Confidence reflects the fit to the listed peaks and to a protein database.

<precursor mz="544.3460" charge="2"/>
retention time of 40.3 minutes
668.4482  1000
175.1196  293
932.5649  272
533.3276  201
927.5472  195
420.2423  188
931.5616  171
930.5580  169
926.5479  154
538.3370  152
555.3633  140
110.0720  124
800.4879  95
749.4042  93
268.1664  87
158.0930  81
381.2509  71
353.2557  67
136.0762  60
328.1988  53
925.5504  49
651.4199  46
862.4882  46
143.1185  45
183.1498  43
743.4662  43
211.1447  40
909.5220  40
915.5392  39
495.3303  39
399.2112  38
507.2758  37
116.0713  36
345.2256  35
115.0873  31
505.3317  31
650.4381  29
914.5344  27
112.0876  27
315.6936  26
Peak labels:
175.1196  y1
345.2256  y3
555.3633  y5
668.4482  y6
420.2423  b1
533.3276  b2
743.4662  b4
800.4879  b5
158.0930  y1-NH3
328.1988  y3-NH3
538.3370  y5-NH3
651.4199  y6-NH3
505.3317  a2
183.1498  internal IP-CO
211.1447  internal IP
268.1664  internal PLG
381.2509  internal IPLG
112.0876  R-NH3 immonium
Leading candidate: (+304.21)-DIPLGIR, almost certain
Formula: C43[13C]7H87N11[15N]2O13 | Theoretical neutral mass: 1086.6722 Da | Precursor error: +4.8 ppm | Explained intensity: 60% | Bond coverage: 5 of 6 | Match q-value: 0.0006 | Neutral mass: 1086.677 Da | Stretches of unproven order: P3-L4

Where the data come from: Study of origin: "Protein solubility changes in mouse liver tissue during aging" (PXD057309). This sample is of Mus musculus origin. Sample details: run type: fraction series; material: liver; fraction: 40. For digestion, trypsin was used. The instrument in this experiment was Orbitrap Exploris 480; ions were fragmented by HCD.